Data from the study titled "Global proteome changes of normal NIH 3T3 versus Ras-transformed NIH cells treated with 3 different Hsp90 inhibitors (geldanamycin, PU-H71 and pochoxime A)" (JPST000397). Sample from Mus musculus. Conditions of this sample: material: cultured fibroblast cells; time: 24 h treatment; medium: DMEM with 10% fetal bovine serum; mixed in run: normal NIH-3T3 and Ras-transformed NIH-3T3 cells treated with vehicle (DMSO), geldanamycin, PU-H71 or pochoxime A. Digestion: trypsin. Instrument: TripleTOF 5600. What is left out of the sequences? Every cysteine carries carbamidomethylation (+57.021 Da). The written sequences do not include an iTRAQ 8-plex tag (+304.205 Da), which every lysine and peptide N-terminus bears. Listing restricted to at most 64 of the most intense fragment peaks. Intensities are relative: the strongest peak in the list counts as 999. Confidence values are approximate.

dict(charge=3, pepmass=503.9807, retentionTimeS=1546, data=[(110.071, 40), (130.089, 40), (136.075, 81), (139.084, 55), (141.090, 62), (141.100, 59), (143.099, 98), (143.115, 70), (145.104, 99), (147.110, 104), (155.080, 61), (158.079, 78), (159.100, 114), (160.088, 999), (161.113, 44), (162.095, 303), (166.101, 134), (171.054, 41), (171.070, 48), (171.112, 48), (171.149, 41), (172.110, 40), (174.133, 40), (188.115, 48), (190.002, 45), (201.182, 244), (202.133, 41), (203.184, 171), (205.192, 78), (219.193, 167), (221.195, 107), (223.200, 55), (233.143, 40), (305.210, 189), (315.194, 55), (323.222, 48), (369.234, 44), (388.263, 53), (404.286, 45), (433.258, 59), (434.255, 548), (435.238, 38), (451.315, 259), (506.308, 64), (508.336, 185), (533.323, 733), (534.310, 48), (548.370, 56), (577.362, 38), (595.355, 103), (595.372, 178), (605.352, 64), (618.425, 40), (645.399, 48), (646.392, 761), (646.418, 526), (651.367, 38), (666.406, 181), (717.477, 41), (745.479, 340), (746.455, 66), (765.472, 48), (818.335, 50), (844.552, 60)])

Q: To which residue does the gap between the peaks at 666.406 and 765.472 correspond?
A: They sit 99.066 apart, and that matches valine (V) (residue mass 99.068).

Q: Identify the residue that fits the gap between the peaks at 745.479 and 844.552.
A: Observed 99.073, residue mass 99.068, matched to valine (V).

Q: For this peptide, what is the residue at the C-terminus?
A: Residue: lysine (K).

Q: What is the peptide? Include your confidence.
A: EVIVVASGK (prob. 0.99)

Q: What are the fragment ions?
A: 305.21 -> cleaved tag; 434.26 -> b1; 451.32 -> y1; 508.34 -> y2; 533.32 -> b2; 577.36 -> y3-H2O; 595.37 -> y3; 646.42 -> b3; 666.41 -> y4; 717.48 -> a4; 745.48 -> b4; 765.47 -> y5; 844.55 -> b5